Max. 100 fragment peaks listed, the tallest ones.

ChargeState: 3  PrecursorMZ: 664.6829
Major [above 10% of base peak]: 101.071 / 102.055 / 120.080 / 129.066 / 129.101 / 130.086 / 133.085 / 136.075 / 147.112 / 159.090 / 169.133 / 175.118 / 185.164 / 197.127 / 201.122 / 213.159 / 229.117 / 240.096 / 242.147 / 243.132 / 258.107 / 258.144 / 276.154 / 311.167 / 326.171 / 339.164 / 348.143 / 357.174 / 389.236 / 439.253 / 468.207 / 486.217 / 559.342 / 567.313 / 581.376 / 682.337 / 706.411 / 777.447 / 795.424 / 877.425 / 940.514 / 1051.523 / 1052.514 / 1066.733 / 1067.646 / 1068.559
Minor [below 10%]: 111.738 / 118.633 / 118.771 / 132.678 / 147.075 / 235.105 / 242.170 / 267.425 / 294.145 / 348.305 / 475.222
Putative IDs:
* EQVEPVLEQYAFGIIEK (99%)
Modifications: none
Calculated mass: 1991.0252 Da
Error: +0.9 ppm
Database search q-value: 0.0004
Protein match: C2 domain-containing protein (AXG93_1793s1400, A0A176WJ56)
Residues: 149-165
Protein's organism: Marchantia polymorpha
Explained peaks: 136.075 = Imm-Y, 120.080 = Imm-F, 777.447 = y7, 940.514 = y8, 240.096 = b2-18, 706.411 = y6, 101.071 = Imm-Q, 243.132 = internal-LE, 258.107 = b2, 682.337 = b6, 102.055 = a1, 147.112 = y1, 559.342 = y5, 339.164 = b3-18, 389.236 = y3, 276.154 = y2, 129.101 = y1-18, 197.127 = internal-PV, 795.424 = b7, 169.133 = internal-PV-28, 229.117 = internal-VE, 357.174 = b3, 1068.559 = y9, 439.253 = internal-EPVL, 486.217 = b4, 468.207 = b4-18, 567.313 = internal-PVLEQ, 130.086 = y1-17, 213.159 = internal-VL, 258.144 = y2-18, 201.122 = internal-VE-28, 1052.514 = b9, 326.171 = internal-VEP, 185.164 = internal-VL-28, 235.105 = internal-YA

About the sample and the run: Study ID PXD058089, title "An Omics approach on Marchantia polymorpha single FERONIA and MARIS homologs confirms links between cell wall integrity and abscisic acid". Organism: Marchantia polymorpha. The digesting enzyme was trypsin. Instrument = Q Exactive Plus; fragmentation = HCD.